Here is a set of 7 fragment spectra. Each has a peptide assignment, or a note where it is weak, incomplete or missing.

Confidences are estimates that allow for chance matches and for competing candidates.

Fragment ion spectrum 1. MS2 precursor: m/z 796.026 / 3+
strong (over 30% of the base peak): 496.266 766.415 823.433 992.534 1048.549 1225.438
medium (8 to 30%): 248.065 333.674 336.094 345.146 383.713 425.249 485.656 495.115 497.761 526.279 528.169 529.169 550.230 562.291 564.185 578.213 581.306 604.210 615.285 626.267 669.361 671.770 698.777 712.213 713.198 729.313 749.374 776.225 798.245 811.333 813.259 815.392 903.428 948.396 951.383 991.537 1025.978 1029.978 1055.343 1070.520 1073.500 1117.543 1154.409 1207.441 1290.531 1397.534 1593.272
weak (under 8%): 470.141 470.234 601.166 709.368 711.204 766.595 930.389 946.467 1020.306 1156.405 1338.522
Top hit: SC[Carbamidomethyl]SC[Carbamidomethyl]SETNEVALGPAGPP[Oxidation]GGPGLR (30%) / SC[Carbamidomethyl]SC[Carbamidomethyl]SETNEVALGPAGPPGGP[Oxidation]GLR (5%) / something else (65%)
Localization is not certain.
Assignments (first sequence): 669.361 = y7, 766.415 = y8, 383.713 = y8++, 823.433 = y9, 991.537 = y11, 496.266 = y11++, 1048.549 = y12, 946.467 = y20++, 248.065 = b2, 711.204 = b6, 1055.343 = b9, 1154.409 = b10, 1225.438 = b11, 1338.522 = b12, 425.249 = y4-NH3, 1207.441 = b11-H2O

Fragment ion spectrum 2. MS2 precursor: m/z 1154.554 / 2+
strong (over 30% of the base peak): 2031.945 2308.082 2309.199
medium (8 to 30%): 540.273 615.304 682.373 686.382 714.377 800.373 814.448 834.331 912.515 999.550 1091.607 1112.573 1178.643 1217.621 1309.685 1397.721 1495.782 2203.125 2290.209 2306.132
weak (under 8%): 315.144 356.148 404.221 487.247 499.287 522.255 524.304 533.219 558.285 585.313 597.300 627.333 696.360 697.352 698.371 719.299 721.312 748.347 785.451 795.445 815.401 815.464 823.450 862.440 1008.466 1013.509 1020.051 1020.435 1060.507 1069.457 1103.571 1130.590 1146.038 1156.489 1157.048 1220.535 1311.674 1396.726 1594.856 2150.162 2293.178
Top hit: YLPSEGTLLNSLSVDPDAEC[Carbamidomethyl]K (70%) / something else (30%)
Assignments: 719.299 = y6, 834.331 = y7, 1020.435 = y9, 1220.535 = y11, 2031.945 = y19, 748.347 = b7, 1146.038 = prec-NH3++, 2308.082 = prec

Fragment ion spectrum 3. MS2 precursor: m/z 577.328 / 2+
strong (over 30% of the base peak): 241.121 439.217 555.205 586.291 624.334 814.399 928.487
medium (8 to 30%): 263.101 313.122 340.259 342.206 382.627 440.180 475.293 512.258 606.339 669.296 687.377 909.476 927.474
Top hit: LLLIDFYEK (98%)
PTMs: none
Molecular formula: C57H88N10O15
Source protein: E3 ubiquitin-protein ligase HUWE1 (Huwe1, Q7TMY8)
Assignments: 439.217 = y3, 586.291 = y4, 814.399 = y6, 927.474 = y7, 340.259 = b3, 909.476 = y7-H2O, 440.180 = FYE internal, 555.205 = DFYE internal

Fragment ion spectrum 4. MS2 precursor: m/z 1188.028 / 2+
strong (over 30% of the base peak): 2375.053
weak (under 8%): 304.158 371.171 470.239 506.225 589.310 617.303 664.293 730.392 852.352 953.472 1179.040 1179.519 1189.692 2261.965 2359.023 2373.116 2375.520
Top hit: LPC[Carbamidomethyl]VFIC[Carbamidomethyl]ENNLYGMGTSN[Deamidated]ER (85%) / something else (15%)
PTMs: carbamidomethylation on C3, carbamidomethylation on C7 and deamidation on N18
Molecular formula: C100H155N27O34S3
Source protein: Pyruvate dehydrogenase E1 component subunit alpha, testis-specific form, mitochondrial (Pdha2, P35487)
Assignments: 304.158 = y2, 506.225 = y4, 664.293 = y6, 852.352 = y8, 2261.965 = y19, 371.171 = b3, 470.239 = b4, 617.303 = b5, 730.392 = b6, 589.310 = a5, 1179.040 = prec-H2O++, 1179.519 = prec-NH3++

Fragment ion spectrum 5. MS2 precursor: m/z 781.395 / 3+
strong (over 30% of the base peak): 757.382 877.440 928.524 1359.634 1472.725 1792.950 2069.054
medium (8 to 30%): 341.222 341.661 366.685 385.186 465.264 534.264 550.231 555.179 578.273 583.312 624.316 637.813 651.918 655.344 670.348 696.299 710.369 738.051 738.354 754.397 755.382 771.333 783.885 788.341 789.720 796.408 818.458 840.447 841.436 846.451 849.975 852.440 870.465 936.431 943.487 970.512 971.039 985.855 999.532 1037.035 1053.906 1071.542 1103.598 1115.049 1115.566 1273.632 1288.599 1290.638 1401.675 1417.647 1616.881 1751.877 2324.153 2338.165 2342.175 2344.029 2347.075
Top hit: IC[Carbamidomethyl]EFLGRPLGEEALSSVVAHSA (99%)
PTMs: carbamidomethylation on C2
Molecular formula: C102H164N28O33S
Source protein: Sulfotransferase 2B1 (Sult2b1, O35400)
Assignments: 385.186 = y4, 583.312 = y6, 670.348 = y7, 757.382 = y8, 870.465 = y9, 1792.950 = y18, 970.512 = y19++, 2069.054 = y20, 1115.049 = y21++, 550.231 = b4, 1401.675 = b12, 1472.725 = b13, 2342.175 = prec

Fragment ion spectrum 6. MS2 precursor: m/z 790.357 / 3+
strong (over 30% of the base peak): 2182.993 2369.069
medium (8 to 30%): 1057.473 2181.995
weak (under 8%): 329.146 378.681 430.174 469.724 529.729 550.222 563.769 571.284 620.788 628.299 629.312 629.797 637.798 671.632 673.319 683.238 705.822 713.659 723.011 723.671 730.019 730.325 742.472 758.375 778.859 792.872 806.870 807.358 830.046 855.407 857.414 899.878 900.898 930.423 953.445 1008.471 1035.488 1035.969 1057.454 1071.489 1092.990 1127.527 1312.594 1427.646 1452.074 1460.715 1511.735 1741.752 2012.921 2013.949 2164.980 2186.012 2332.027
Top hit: GEP[Oxidation]GPGGRP[Oxidation]GFP[Oxidation]GTP[Oxidation]GMQGPP[Oxidation]GER (10%) / GEP[Oxidation]GP[Oxidation]GGRP[Oxidation]GFPGTP[Oxidation]GMQGPP[Oxidation]GER (10%) / GEP[Oxidation]GP[Oxidation]GGRP[Oxidation]GFP[Oxidation]GTPGMQGPP[Oxidation]GER (5%) / something else (75%)
Localization is not certain.
Assignments (first sequence): 571.284 = y5, 628.299 = y6, 378.681 = y7++, 1057.473 = y10, 2012.921 = y20, 1035.488 = y21++, 2182.993 = y22, 1312.594 = b14, 807.358 = b17++, 1741.752 = b18, 899.878 = b19++, 2164.980 = y22-H2O, 550.222 = b7-H2O, 2369.069 = prec, 329.146 = GTP[Oxidation]G internal, 430.174 = P[Oxidation]GMQ internal

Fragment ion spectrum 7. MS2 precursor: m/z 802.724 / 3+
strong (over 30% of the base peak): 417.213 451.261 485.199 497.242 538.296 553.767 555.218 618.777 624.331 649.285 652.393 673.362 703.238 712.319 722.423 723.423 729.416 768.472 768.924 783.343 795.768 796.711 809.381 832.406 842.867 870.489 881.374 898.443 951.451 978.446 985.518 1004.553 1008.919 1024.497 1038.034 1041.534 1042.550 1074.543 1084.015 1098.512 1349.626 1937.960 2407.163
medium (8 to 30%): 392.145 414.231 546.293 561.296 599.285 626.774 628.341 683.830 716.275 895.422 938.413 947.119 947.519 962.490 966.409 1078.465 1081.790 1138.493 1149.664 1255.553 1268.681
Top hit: DQ[Deamidated]SPASHEIATNLGDFAISLYR (85%) / something else (15%)
PTMs: deamidation on Q2
Molecular formula: C105H160N28O37
Assignments: 451.261 = y3, 538.296 = y4, 722.423 = y6, 1041.534 = y9, 1268.681 = y11, 1038.034 = y19++, 966.409 = b9, 1138.493 = b11, 626.774 = b12++, 842.867 = b16++, 978.446 = b19++, 1024.497 = y9-NH3, 938.413 = a9, 796.711 = prec-H2O+++

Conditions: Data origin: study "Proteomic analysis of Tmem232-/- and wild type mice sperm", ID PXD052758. The sample analysed here came from Mus musculus. Protein cleavage by trypsin. The mass spectrometer was timsTOF Pro. The software merged each recognised isotope cluster into one peak at charge 1.